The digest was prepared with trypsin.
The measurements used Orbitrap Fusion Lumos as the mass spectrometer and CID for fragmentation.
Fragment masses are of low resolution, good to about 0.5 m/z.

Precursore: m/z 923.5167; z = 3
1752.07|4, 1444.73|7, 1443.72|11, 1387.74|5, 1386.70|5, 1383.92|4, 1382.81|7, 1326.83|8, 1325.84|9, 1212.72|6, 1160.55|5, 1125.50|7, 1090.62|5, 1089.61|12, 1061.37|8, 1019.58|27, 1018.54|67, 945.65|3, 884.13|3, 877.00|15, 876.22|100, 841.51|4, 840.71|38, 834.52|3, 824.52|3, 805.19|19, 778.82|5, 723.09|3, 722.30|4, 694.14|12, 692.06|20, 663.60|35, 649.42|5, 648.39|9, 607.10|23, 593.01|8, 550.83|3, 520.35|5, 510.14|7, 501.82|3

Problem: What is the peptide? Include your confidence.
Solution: [+229.1629]-K[+229.1629]ASAEGPLLGPEAAPSGEGAGSK[+229.1629] (0.99)

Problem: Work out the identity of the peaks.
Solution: 501.82 -> b6(2+), 520.35 -> y3, 550.83 -> b7(2+), 607.10 -> b8(2+), 648.39 -> y5, 663.60 -> b9(2+), 692.06 -> b10(2+), 694.14 -> y13(2+), 722.30 -> y14(2+), 778.82 -> y15(2+), 805.19 -> b12(2+), 834.52 -> y7, 840.71 -> b13(2+), 876.22 -> b14(2+), 884.13 -> y17(2+), 945.65 -> b5, 1018.54 -> y9, 1019.58 -> y9 iso1, 1061.37 -> b18(2+), 1089.61 -> y10, 1090.62 -> y10 iso1, 1160.55 -> y11, 1212.72 -> b8, 1325.84 -> b9, 1326.83 -> b9 iso1, 1382.81 -> b10, 1383.92 -> b10 iso1, 1386.70 -> y13, 1443.72 -> y14, 1444.73 -> y14 iso1

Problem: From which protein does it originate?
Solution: Protein cholesin (CHLSN, Q9BRJ6), residues 21 to 43.

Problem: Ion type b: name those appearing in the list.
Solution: b5, b6, b7, b8, b9, b10, b12, b13, b14 and b18.

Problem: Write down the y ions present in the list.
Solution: y3, y5, y7, y9, y10, y11, y13, y14, y15 and y17.